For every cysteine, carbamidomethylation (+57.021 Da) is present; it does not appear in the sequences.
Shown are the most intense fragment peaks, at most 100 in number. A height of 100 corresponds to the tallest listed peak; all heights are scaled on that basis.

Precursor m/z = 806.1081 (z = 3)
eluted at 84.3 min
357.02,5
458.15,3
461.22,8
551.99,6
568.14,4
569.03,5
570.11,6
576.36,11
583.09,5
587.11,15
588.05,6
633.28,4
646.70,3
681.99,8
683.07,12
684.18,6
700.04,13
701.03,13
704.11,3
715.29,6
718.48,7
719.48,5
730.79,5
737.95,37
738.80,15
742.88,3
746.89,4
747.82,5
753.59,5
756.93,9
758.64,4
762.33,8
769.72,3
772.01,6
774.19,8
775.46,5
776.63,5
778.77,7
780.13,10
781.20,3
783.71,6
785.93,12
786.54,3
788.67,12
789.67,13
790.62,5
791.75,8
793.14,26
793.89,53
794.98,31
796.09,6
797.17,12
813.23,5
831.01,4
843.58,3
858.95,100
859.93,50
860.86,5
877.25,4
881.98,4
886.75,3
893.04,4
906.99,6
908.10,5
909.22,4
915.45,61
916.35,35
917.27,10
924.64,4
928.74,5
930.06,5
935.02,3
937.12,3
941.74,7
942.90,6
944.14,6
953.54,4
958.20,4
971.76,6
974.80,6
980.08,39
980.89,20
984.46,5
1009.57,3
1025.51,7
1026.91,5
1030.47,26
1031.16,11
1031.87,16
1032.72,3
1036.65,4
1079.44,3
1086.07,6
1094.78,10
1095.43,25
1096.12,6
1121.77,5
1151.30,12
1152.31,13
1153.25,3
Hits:
1. LNETEIIEPLIPSVLSNLEHR [0.99]
Modifications: none; Molecular formula: C107H178N28O35; Calculated monoisotopic mass: 2415.3009 Da; Explained intensity: 37%; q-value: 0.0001; Neutral mass: 2415.302 Da; Residues the ladder does not order: L1-N2, P9-L10, P12-R21
Peak labels: 357.02: b3+; 576.36: y10++; 587.11: b5+; 588.05: b5+ iso1; 681.99: b12++ or b6-H2O+; 683.07: b6-NH3+; 684.18: b6-NH3+ iso1; 700.04: b6+; 737.95: y13++; 813.23: b7+; 858.95: y15++; 915.45: y16++; 980.08: y17++; 1030.47: y18++; 1095.43: y19++; 1151.30: y10+; 1152.31: b10+; 1153.25: b10+ iso1

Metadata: Protease: trypsin. The data were collected using CID fragmentation. MS2 resolution: low (0.5 m/z tolerance).